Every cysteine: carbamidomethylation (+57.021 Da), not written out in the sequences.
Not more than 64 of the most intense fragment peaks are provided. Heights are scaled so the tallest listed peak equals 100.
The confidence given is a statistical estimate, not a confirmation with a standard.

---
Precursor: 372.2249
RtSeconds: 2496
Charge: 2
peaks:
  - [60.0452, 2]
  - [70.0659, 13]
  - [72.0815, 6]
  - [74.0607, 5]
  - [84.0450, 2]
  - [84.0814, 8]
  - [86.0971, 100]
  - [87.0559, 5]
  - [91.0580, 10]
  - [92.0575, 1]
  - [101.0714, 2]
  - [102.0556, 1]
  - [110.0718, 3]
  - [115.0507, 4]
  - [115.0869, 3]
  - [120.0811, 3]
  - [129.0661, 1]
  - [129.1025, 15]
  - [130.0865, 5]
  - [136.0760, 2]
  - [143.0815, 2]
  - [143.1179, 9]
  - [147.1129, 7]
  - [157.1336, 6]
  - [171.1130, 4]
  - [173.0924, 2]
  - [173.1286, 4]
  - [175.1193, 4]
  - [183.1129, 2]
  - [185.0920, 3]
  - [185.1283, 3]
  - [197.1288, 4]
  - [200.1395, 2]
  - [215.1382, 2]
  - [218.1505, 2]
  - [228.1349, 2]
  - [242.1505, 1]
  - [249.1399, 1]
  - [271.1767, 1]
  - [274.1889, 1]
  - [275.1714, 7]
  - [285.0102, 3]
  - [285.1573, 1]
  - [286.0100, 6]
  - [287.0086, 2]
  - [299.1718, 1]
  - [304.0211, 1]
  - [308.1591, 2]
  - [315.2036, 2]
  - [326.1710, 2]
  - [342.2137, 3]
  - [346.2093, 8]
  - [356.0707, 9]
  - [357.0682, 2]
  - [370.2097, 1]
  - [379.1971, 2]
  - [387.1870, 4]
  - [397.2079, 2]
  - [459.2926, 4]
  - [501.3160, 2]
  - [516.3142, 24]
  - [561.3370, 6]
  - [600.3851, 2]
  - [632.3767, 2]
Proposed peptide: GGLGLAGAK (prob. 99%)
Modifications: none; Calculated monoisotopic mass: 742.4337 Da; Mass error: +2.0 ppm; Matched intensity: 63%; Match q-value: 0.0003; Protein match: Cytochrome b-c1 complex subunit 2, mitochondrial (Uqcrc2, Q9DB77); Location: 242-250; Observed mass: 742.435 Da; Order not shown by the fragments: none
Explained peaks: 84.0814 [imm(K-17)], 86.0971 [imm(L/I)], 87.0559 [a2], 101.0714 [int AG-28], 115.0507 [b2], 129.0661 [int AG], 129.1025 [y1-18], 130.0865 [y1-17], 143.1179 [int GL-28], 147.1129 [y1], 157.1336 [int LA-28], 171.1130 [int GL], 185.1283 [int LA], 200.1395 [a3], 218.1505 [y2], 228.1349 [b3], 242.1505 [int GLA], 275.1714 [y3], 285.1573 [b4], 299.1718 [int GLAG], 315.2036 [y7(2+)], 346.2093 [y4], 459.2926 [y5], 516.3142 [y6]

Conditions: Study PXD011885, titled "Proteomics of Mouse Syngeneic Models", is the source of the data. Species of origin: Mus musculus. The sample: strain: 4T1; tumor type: breast cancer; extract: membrane-enriched fraction. Enzyme: trypsin. Fragmentation was carried out by HCD, with Q Exactive as the instrument.